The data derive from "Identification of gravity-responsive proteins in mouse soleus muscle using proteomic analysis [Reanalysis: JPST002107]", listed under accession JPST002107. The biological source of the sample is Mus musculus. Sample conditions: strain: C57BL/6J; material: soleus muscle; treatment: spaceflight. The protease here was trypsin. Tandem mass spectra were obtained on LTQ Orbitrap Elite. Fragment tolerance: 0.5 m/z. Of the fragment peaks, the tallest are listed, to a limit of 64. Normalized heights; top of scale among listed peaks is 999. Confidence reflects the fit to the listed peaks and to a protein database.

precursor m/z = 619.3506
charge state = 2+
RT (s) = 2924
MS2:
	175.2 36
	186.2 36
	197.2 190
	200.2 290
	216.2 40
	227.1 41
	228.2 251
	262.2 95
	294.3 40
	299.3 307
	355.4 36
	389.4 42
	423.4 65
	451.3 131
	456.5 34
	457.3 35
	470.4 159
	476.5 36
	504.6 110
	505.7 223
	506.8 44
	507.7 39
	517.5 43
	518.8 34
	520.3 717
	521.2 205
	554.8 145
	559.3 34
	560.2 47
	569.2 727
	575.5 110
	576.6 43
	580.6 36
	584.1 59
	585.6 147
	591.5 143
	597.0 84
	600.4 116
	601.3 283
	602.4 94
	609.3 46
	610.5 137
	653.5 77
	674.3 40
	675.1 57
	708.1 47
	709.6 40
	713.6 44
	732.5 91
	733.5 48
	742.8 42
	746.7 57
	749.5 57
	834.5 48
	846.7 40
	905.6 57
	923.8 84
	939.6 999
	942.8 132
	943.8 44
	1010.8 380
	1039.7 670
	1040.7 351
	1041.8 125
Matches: {"(+57.02)-GLAPEQPVTLR": "30%", "something else": "70%"}
Assigned peaks: y8 (939.6); y9 (1010.8); b3 (299.3); a2 (200.2); b2 (228.2); y4-H2O or y8^2+ (470.4); y5 (585.6); prec-H2O^2+ (610.5); b7-H2O (732.5); b6 (653.5); y6 (713.6); y3 (389.4); y1 (175.2)